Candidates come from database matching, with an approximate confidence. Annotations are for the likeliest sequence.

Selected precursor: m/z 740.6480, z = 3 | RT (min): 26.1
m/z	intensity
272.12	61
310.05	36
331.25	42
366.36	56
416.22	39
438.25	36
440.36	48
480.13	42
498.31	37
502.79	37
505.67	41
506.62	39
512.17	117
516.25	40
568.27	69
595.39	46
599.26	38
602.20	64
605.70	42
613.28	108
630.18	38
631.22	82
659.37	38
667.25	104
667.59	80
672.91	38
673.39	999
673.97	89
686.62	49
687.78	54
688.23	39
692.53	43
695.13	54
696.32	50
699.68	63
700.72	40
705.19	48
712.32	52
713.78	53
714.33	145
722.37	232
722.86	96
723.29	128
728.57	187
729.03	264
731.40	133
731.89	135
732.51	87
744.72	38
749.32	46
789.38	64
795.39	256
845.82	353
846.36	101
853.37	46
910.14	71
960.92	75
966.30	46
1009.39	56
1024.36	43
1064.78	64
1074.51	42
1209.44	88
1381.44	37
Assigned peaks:
y2 +RR 331.25
y15(2+) 687.78
y17(2+) +GG 744.72
y18(2+) +T 795.39
y19(2+) +T 845.82
y21(2+) +TE 960.92
y22(2+) +P 1009.39
y22(3+) 673.39
b6 631.22
b8 +TG 789.38
b9 +G 846.36
b14(2+) 667.25
b16(2+) +GA 731.40
b5-H2O 512.17
b6-H2O 613.28
b7-H2O 714.33
b16-H2O(2+) 722.37
a3 272.12
Matches:
1. DSPTETTGGDDEAGGAGGGAADRR, probability 90%
Chemical formula: C84H134N30O41
Calculated mass: 2218.9323 Da
Error: -4.5 ppm
Matched intensity: 51%
Bond coverage: 10 of 23
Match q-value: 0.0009
From protein: Uncharacterized protein (AB1Y20_000524, A0AB34K5K9)
Protein's organism: Prymnesium parvum
Measured neutral mass: 2218.922 Da
Order taken from the database: D1-S2, T4-E5, D10-G14, G15-A16, G17-D22

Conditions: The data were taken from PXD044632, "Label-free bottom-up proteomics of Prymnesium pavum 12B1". Species: Prymnesium parvum. Conditions of this sample: strain: 12B1; material: lyophilized cell pellet; extract: tryptic peptides (urea/SDS lysate). Proteolytic enzyme: trypsin. Measured on Orbitrap Fusion (CID). Fragment masses are of low resolution, good to about 0.5 m/z.